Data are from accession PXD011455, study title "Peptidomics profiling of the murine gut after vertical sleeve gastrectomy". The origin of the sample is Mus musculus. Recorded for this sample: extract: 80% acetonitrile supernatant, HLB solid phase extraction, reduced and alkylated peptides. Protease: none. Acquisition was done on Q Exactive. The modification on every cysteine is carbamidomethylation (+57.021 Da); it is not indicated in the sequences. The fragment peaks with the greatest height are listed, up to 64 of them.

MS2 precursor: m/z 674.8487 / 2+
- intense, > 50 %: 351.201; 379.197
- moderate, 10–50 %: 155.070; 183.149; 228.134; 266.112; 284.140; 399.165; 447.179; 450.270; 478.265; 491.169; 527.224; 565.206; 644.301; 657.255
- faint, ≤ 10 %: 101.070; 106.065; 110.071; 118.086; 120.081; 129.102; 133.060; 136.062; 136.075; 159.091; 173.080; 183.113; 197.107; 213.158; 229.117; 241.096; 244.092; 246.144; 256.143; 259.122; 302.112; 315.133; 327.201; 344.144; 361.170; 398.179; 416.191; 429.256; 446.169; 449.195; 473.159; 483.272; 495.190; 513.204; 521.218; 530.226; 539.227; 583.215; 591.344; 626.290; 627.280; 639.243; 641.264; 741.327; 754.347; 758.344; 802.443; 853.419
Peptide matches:
1. [Gln->pyro-Glu]-QGPIVLNPWDQV, probability 0.99
Formula: C63H93N15O18; Theoretical neutral mass: 1347.6823 Da; Mass error: +0.4 ppm; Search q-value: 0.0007; From protein: Alpha-S2-casein (CSN1S2, P02663); Protein positions: 116-127; Taxon: Bos taurus; Observed mass: 1347.683 Da; Order not shown by the fragments: Q1-P3
Explained peaks: 351.20 is a(4), 379.20 is b(4), 644.30 is y(5), 478.27 is b(5), 266.11 is b(3), 450.27 is a(5), 399.17 is int PWD, 527.22 is int PWDQ, 228.13 is y(2)-H2O, 229.12 is y(2)-NH3, 513.20 is int NPWD, 159.09 is W immonium, 246.14 is y(2), 591.34 is b(6), 626.29 is y(5)-H2O, 627.28 is y(5)-NH3, 758.34 is y(6), 344.14 is y(3)-NH3, 398.18 is int NPW, 118.09 is y(1), 101.07 is Q immonium, 361.17 is y(3), 327.20 is int VLN, 802.44 is b(8), 530.23 is y(4)-NH3, 853.42 is y(7)-H2O